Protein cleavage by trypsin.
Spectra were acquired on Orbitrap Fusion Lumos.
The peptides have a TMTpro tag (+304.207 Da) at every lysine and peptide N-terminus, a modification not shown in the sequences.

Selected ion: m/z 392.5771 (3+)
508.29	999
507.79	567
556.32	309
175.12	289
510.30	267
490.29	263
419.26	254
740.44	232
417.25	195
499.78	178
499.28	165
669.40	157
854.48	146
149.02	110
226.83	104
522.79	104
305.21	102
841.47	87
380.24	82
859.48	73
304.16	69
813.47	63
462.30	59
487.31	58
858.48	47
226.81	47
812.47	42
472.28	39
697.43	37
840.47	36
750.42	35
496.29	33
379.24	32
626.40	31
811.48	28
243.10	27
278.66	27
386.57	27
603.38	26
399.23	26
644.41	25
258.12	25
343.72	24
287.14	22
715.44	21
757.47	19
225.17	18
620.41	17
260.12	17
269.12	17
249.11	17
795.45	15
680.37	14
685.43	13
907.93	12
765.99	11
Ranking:
1. NAIRLER (99%)
Modified residues: only the fixed ones
Precursor error: -1.0 ppm
Explained intensity: 38%
Bonds covered: 6 of 6
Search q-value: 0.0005
Order not shown by the fragments: none
Annotated peaks: 175.12 [y1], 278.66 [y4-NH3(2+)], 287.14 [y2-NH3], 304.16 [y2], 305.21 [cleaved tag], 343.72 [y5(2+)], 379.24 [y6(2+)], 380.24 [b4(2+)], 386.57 [prec-H2O(3+)], 399.23 [y3-H2O], 417.25 [y3], 419.26 [b1], 462.30 [a2], 490.29 [b2], 556.32 [y4-NH3], 603.38 [b3], 669.40 [y5-NH3], 740.44 [y6-NH3], 757.47 [y6]